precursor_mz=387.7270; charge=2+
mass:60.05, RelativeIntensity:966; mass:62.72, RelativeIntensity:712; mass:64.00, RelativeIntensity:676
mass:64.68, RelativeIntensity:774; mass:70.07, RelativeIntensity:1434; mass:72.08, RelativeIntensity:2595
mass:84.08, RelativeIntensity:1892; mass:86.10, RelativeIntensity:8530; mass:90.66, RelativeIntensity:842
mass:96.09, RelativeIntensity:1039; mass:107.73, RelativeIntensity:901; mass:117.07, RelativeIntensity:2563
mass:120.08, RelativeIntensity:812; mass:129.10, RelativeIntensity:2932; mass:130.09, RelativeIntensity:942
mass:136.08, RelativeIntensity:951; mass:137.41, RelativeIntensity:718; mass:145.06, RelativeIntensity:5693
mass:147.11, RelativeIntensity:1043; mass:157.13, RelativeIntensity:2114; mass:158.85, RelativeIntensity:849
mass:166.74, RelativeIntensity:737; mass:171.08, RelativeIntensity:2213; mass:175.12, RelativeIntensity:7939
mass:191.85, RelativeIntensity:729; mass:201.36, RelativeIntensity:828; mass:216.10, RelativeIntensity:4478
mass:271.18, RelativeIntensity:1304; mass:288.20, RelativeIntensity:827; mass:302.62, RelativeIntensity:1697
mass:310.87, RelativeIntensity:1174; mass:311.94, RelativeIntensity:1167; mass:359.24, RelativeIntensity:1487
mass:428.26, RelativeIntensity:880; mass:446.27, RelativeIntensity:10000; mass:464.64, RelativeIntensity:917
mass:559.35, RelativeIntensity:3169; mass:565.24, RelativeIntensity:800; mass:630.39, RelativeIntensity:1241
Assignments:
175.12	y1 +R
288.20	y2 +I
359.24	y3 +A
446.27	y4 +S
559.35	y5 +L
630.39	y6 +A
145.06	b2 +SG
216.10	b3 +A
271.18	y2-NH3
428.26	y4-H2O
60.05	a1
117.07	a2
86.10	immonium L/I
Best hit: SGALSAIR (99%)
Modifications: none; Molecular formula: C32H59N11O11; Bond coverage: 6 of 7; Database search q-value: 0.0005; Protein: HAD superfamily hydrolase (ASPBRDRAFT_78135, A0A1L9U8F8); Residues: 187-194; Taxon: Aspergillus brasiliensis; Observed mass: 773.439 Da

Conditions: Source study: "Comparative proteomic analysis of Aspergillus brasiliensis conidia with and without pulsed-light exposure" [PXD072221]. Organism(s): Aspergillus brasiliensis CBS 101740. The sample: strain: CBS 101740; material: conidia; treatment: pulsed light; dose: 1.24 J/cm2. Protease used: trypsin. Instrument used: Q Exactive HF.